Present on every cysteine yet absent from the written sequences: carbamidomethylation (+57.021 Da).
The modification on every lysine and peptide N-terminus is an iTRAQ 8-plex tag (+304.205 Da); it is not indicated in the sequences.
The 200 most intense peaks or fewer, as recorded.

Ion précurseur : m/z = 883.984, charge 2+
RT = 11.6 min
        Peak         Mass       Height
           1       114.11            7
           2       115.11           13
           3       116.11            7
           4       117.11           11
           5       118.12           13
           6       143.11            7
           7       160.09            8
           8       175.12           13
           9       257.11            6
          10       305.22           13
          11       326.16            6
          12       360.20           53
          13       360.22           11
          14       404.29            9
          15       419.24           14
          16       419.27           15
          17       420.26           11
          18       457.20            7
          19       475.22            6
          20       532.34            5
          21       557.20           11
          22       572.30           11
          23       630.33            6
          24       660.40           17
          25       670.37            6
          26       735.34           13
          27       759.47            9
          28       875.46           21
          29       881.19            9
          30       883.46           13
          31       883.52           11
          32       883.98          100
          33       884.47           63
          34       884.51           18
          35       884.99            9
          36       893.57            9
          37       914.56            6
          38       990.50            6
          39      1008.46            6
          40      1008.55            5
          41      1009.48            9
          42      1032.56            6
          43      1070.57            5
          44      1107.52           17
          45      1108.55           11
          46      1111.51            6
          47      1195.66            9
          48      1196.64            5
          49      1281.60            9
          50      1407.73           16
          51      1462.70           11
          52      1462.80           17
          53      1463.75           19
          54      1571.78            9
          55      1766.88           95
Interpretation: NLQVTATYPDGQR, 99%
Modifications: only the fixed ones
Formula: C69[13C]7H123N22[15N]O25
Matched intensity: 27%
Backbone bonds with an ion: 8 of 12
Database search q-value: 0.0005
Precursor neutral mass: 1765.953 Da
Order not shown by the fragments: N1-L2, T5-T7, G11-Q12
Matched peaks: 360.20 -> y3; 875.46 -> prec-NH3++; 660.40 -> b3; 1407.73 -> b10; 735.34 -> y6; 115.11 -> tag reporter; 118.12 -> tag reporter; 175.12 -> y1; 117.11 -> tag reporter; 759.47 -> b4; 1195.66 -> b8; 116.11 -> tag reporter; 114.11 -> tag reporter; 475.22 -> y4; 1008.46 -> y9; 532.34 -> b2

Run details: The sample comes from Arachis hypogaea. Proteins were digested with trypsin. These spectra were measured on TripleTOF 5600.